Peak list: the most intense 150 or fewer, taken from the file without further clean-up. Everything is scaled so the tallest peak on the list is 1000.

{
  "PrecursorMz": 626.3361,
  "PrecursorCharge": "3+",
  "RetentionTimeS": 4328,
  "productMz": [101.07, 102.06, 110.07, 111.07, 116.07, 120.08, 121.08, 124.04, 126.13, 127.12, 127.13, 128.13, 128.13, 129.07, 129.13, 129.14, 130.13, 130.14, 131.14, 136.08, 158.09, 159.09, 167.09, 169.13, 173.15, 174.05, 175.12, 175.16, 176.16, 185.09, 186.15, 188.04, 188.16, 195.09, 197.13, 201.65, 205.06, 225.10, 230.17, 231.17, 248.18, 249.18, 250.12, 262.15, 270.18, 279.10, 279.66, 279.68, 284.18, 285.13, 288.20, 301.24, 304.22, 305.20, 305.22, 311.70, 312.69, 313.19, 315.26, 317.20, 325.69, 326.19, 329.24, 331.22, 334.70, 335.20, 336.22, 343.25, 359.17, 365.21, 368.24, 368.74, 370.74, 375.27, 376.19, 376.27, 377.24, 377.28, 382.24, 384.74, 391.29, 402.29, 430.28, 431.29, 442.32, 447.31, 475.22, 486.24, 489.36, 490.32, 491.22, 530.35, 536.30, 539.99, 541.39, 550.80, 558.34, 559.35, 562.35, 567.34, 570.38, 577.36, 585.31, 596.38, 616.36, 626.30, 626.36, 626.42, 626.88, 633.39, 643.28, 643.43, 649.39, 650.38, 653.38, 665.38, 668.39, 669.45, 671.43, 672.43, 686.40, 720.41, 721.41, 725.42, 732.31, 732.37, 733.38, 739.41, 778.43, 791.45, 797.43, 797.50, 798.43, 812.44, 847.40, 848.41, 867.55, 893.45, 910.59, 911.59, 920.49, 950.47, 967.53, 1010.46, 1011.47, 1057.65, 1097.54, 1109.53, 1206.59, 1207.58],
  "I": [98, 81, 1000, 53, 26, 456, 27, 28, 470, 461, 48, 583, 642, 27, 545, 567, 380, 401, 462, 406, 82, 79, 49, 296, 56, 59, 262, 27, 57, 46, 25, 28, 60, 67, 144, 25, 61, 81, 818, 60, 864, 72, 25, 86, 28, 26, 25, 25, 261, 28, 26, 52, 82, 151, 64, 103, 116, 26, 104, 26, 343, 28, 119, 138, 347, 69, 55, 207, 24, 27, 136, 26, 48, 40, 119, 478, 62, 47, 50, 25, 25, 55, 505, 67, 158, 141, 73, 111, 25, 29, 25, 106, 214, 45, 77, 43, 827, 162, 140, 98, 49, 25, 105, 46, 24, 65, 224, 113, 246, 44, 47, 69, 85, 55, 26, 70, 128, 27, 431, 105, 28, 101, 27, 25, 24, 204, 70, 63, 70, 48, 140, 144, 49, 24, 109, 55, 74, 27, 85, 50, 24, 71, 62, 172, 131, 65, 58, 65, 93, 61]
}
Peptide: [+229.1629]-TVQIPVYDFVSHSR (prob. 0.90)
Modifications: a TMT 6/10/11-plex tag on the N-terminus; Calculated mass: 1876.0046 Da; Bond coverage: 12 of 13; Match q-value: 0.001; Protein: Uridine-cytidine kinase 2 (Uck2, Q99PM9); Residues: 106-119; Precursor neutral mass: 1875.986 Da
Assigned peaks: 101.07 = imm Q; 110.07 = imm H; 111.07 = imm H M+1; 120.08 = imm F; 121.08 = imm F M+1; 126.13 = reporter; 127.12 = reporter; 127.13 = reporter; 128.13 = reporter; 128.13 = reporter; 129.13 = reporter; 129.14 = reporter; 130.13 = reporter; 130.14 = reporter; 131.14 = reporter; 136.08 = imm Y; 158.09 = y1-NH3; 175.12 = y1; 230.17 = cleaved tag; 231.17 = cleaved tag M+1; 262.15 = y2; 331.22 = b1; 402.29 = a2; 430.28 = b2; 431.29 = b2 M+1; 475.22 = internal PVYD; 486.24 = y4; 530.35 = a3; 558.34 = b3; 559.35 = b3 M+1; 585.31 = y5; 643.43 = a4; 671.43 = b4; 672.43 = b4 M+1; 732.37 = y6; 733.38 = y6 M+1; 847.40 = y7; 848.41 = y7 M+1; 867.55 = b6; 1010.46 = y8; 1011.47 = y8 M+1; 1109.53 = y9; 1206.59 = y10; 1207.58 = y10 M+1

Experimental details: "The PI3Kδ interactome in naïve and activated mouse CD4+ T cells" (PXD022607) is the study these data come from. The sample was prepared from Mus musculus. Sample conditions: material: CD4+ T cell blasts; extract: streptavidin affinity purification; mixed: p110δ-AviTag vs control pull-down, unstimulated vs TCR-stimulated. Proteins were subjected to digestion with trypsin. Mass spectrometer: Q Exactive Plus. Fragmentation method: HCD.